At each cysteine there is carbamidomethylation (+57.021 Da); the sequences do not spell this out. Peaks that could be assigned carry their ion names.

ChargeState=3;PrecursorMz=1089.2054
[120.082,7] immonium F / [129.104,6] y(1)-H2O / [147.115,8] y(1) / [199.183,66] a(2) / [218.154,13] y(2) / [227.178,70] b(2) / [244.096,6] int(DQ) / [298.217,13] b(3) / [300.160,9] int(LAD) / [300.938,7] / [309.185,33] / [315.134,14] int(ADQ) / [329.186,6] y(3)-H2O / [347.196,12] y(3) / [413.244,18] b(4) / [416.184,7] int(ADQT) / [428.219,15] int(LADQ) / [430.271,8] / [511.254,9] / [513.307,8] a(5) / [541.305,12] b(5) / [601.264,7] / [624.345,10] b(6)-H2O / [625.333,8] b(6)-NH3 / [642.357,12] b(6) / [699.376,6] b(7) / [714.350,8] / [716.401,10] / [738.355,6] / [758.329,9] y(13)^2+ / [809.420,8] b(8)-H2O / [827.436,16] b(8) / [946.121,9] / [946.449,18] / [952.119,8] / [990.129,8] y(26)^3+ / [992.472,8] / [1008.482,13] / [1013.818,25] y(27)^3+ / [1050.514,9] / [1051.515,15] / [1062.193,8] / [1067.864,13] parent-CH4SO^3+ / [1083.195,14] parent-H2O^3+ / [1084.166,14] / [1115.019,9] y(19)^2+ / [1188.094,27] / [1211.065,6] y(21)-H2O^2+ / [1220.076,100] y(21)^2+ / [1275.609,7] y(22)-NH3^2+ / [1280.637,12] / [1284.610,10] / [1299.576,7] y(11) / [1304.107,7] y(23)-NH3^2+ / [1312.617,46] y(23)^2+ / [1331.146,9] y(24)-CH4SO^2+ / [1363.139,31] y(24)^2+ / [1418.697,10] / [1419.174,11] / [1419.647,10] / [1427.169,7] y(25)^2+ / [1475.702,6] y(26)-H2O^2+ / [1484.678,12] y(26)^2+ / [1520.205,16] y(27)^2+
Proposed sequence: ILADQTGQPIEVIEKDTDRDNFM[+15.9949]SADEAK
Estimated probability: 0.90
Elemental formula: C137H221N37O53S
Theoretical neutral mass: 3264.5456 Da
Precursor error: +14.9 ppm
Intensity explained: 72%
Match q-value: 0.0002
Source protein: ATP-dependent Clp protease proteolytic subunit (clpP, A0AAW9JQK9)
Measured neutral mass: 3264.594 Da

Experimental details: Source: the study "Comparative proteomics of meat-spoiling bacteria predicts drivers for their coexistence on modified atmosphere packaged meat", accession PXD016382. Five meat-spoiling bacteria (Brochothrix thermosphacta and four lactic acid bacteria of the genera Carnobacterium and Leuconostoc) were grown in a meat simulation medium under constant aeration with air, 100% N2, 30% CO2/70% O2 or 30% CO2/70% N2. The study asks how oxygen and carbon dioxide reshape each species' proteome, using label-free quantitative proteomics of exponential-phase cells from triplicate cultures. The sample: material: bacterial cells; medium: meat simulation medium; time: exponential growth phase. Enzyme used for proteolysis: trypsin. These are HCD spectra acquired on Q Exactive HF-X.